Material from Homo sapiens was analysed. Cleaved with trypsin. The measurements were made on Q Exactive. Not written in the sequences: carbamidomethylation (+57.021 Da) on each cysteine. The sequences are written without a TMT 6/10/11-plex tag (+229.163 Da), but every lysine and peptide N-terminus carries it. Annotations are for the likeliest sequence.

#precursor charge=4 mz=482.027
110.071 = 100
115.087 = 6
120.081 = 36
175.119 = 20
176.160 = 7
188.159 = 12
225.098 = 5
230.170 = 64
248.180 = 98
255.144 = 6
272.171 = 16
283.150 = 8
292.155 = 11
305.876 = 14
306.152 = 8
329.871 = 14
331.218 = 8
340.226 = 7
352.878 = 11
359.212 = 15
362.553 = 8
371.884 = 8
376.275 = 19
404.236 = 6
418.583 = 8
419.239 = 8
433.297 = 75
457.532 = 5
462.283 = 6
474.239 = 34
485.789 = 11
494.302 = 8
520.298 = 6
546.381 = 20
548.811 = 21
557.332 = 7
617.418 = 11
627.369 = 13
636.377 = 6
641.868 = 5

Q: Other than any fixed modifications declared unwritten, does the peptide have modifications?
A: Yes, it has phosphorylation on S5.

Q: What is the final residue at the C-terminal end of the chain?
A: It is lysine (K).

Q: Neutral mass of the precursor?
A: The value is 1924.079 Da, the product of (m/z − 1.00728) and 4.

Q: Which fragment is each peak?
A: y1 = 376.28 | y2 = 433.30 | y3 = 546.38 | y4 = 617.42 | b1 = 359.21 | b4++ = 494.30 | b4+++ = 329.87 | b4-NH3++ = 485.79 | a1 = 331.22 | prec-H3PO4++++ = 457.53 | intact tag = 230.17

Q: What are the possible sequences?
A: {"EKRDS[+79.9663]GPAIGK": 0.99}